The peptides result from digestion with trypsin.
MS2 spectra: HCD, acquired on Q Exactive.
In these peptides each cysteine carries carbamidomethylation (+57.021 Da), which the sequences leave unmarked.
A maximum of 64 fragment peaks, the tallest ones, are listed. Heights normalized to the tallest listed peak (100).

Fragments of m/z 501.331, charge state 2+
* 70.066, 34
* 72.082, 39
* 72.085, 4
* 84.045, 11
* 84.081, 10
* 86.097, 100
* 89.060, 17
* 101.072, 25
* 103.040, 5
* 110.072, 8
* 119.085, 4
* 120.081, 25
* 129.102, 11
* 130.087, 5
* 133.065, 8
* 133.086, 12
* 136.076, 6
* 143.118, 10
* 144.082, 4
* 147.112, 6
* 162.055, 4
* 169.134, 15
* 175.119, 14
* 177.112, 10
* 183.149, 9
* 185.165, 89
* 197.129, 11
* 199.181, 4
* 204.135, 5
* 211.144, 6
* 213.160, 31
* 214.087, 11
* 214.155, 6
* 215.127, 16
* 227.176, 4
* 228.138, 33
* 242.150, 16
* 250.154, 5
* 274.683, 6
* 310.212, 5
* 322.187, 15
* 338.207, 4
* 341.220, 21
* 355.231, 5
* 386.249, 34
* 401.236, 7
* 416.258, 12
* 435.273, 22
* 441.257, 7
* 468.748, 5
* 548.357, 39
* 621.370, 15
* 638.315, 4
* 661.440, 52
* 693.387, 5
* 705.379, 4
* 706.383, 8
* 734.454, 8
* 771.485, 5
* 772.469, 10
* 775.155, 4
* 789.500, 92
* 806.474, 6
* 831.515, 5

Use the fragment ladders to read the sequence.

Since the precursor at m/z 501.331 has charge 2+, its neutral mass is 1000.647 Da.

Beginning at water plus a proton (19.018), read the y ions from the C-terminus:
y1 175.119: +156.101 = R
y2 322.187: +147.068 = F
y3 435.273: +113.086 = L/I
y4 548.357: +113.084 = L/I
y5 661.440: +113.083 = L/I
y6 789.500: +128.060 = Q
Last y -> MH+ (whole peptide): 212.15 = a gap that may be L/I + V (this step gives no order)

The b ladder begins at 1.007 (a proton) and is read from the N-terminus:
b2 213.160: +212.153 = a gap that may be L/I + V (this step gives no order)
b3 341.220: +128.060 = Q

Sequence with mass gaps: <212.153>QLLLFR. Any L could be I.

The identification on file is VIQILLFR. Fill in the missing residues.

- VI: calculated 212.152, observed 212.153
The peptide's calculated mass is 1000.643 Da.

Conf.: 0.99
Peak assignments:
ion	m/z
y1	175.119
y2	322.187
y3	435.273
y4	548.357
y4++	274.683
y5	661.440
y6	789.500
b2	213.160
b3	341.220
y6-NH3	772.469
a2	185.165
internal-IL-CO	199.181
internal-IQ-CO	214.155
internal-IL	227.176
internal-IQ	242.150
imm. V	72.082
imm. Q-NH3	84.045
imm. L/I	86.097
imm. Q	101.072
imm. F	120.081